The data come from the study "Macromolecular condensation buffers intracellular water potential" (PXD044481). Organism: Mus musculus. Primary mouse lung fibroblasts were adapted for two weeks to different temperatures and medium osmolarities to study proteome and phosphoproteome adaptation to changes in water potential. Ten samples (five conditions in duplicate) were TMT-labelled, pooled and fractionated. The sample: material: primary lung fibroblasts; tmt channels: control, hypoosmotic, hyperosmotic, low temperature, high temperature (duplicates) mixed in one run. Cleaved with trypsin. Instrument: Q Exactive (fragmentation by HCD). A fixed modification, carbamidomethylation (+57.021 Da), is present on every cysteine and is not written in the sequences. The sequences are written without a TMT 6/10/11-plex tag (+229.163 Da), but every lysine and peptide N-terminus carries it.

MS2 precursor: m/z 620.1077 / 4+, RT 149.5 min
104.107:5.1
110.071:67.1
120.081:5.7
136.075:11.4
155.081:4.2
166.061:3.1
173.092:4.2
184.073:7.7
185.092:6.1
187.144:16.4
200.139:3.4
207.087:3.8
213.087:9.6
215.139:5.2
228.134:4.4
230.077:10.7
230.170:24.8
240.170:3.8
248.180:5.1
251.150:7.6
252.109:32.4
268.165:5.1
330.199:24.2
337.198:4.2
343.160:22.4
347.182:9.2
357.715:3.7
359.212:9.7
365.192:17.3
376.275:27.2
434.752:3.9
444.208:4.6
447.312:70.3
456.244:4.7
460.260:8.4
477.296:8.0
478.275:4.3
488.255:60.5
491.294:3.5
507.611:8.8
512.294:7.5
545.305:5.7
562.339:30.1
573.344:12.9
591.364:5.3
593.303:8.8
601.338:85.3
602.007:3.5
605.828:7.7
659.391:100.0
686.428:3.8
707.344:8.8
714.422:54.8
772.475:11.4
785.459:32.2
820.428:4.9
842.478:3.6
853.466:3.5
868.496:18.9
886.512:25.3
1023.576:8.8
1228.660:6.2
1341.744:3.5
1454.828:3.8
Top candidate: EEILATLNDLIHNIPDAK
Posterior probability: 98%
PTMs: only the fixed ones
Calculated mass: 2476.3943 Da
Intensity explained: 86%
Cleavages seen: 14 of 17
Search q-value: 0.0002
Neutral mass: 2476.402 Da
Assigned peaks:
104.107:5.1 n/a
110.071:67.1 Imm-H
120.081:5.7 n/a
136.075:11.4 n/a
155.081:4.2 internal-AT-H2O
166.061:3.1 n/a
173.092:4.2 internal-AT
184.073:7.7 n/a
185.092:6.1 internal-PD-CO
187.144:16.4 internal-TL-CO
200.139:3.4 internal-LN-CO
207.087:3.8 n/a
213.087:9.6 internal-PD
215.139:5.2 internal-TL
228.134:4.4 internal-LN
230.077:10.7 internal-ND
230.170:24.8 cleaved tag
240.170:3.8 n/a
248.180:5.1 n/a
251.150:7.6 internal-IH
252.109:32.4 internal-HN
268.165:5.1 n/a
330.199:24.2 y4++
337.198:4.2 n/a
343.160:22.4 internal-LND
347.182:9.2 n/a
357.715:3.7 n/a
359.212:9.7 b1
365.192:17.3 internal-IHN
376.275:27.2 y1
434.752:3.9 n/a
444.208:4.6 internal-TLND
447.312:70.3 y2
456.244:4.7 internal-LNDL
460.260:8.4 a2
477.296:8.0 n/a
478.275:4.3 internal-LIHN
488.255:60.5 b2
491.294:3.5 n/a
507.611:8.8 n/a
512.294:7.5 y7++
545.305:5.7 n/a
562.339:30.1 y3
573.344:12.9 a3
591.364:5.3 n/a
593.303:8.8 n/a
601.338:85.3 b3
602.007:3.5 n/a
605.828:7.7 n/a
659.391:100.0 y4
686.428:3.8 a4
707.344:8.8 n/a
714.422:54.8 b4
772.475:11.4 y5
785.459:32.2 b5
820.428:4.9 n/a
842.478:3.6 n/a
853.466:3.5 b13++
868.496:18.9 b6-H2O
886.512:25.3 b6
1023.576:8.8 y7
1228.660:6.2 b9
1341.744:3.5 b10
1454.828:3.8 b11